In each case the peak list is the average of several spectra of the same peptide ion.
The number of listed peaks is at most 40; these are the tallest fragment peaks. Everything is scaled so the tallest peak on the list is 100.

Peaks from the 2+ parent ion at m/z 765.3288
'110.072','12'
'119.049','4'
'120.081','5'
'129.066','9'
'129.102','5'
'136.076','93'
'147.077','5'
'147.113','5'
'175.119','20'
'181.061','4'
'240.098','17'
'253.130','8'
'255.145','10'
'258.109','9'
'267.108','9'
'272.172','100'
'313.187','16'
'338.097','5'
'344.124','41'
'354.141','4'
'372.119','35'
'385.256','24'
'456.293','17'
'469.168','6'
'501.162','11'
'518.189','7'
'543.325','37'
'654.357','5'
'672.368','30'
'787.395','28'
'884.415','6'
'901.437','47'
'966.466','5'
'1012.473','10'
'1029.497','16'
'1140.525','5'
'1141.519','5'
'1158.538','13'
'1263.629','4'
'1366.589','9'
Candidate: YY[Nitro]EQNDESALPR (0.85); Y[Nitro]YEQNDESALPR (0.15)
Too few site-determining ions to place the modification firmly.
Mods: nitration on Y2
Chemical formula: C64H92N18O26
Monoisotopic mass: 1528.6430 Da
Share of listed intensity explained: 84%
From protein: Dihydroxy-acid dehydratase (ilvD, P05791)
Taxon: Escherichia coli
Fragment matches (first sequence): 175.119 = y1+; 272.172 = y2+; 385.256 = y3+; 456.293 = y4+; 543.325 = y5+; 672.368 = y6+; 787.395 = y7+; 901.437 = y8+; 1029.497 = y9+; 1158.538 = y10+; 1366.589 = y11+; 372.119 = b2+; 501.162 = b3+; 255.145 = y2-NH3+; 654.357 = y6-H2O+; 884.415 = y8-NH3+; 1012.473 = y9-NH3+; 1140.525 = y10-H2O+; 1141.519 = y10-NH3+; 344.124 = a2+; 240.098 = int. EQ-H2O; 258.109 = int. EQ; 338.097 = int. Y[Nitro]E; 136.076 = immonium Y

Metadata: The analysed material came from Escherichia coli. Dissociation method: HCD.